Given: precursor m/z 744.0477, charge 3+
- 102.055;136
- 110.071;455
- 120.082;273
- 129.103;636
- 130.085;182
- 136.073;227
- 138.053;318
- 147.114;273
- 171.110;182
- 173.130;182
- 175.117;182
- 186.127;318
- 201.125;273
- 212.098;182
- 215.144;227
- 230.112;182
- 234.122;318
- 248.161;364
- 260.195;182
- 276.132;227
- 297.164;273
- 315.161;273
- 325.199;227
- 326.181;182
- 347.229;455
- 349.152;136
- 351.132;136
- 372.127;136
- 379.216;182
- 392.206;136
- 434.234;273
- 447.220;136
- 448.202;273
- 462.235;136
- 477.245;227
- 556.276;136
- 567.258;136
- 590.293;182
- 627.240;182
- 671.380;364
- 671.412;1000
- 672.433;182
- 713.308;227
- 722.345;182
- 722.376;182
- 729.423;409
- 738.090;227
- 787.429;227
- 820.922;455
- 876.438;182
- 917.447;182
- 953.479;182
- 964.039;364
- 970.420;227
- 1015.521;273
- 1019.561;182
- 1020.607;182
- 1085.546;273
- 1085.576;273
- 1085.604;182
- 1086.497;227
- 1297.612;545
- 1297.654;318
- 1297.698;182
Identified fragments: y1 147.114, y2 248.161, y3 347.229, y6 671.412, y10 1085.576, y12 1297.654, y16++ 820.922, y19++ 1015.521, b2 201.125, b3 315.161, b4 462.235, b5 590.293, y1-H2O 129.103, y1-NH3 130.085, y17-NH3++ 876.438, a2 173.130, internal-SNF 349.152, imm. F 120.082
Shortlist: {"LSNFQGTGKPDPAMDPNLVTK": "99%"}
Modifications: none | Theoretical neutral mass: 2229.1100 Da | Matched intensity: 36% | Cleavages seen: 10 of 20 | Order taken from the database: L1-S2, G6-K9, P10-D11, P12-D15, P16-L18

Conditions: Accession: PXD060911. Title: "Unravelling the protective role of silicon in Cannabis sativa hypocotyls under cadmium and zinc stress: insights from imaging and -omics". Sample: Cannabis sativa. The sample: material: hypocotyl; treatment: cadmium + silicon. The sample was digested using trypsin. Which instrument and fragmentation? TripleTOF 6600 and CID.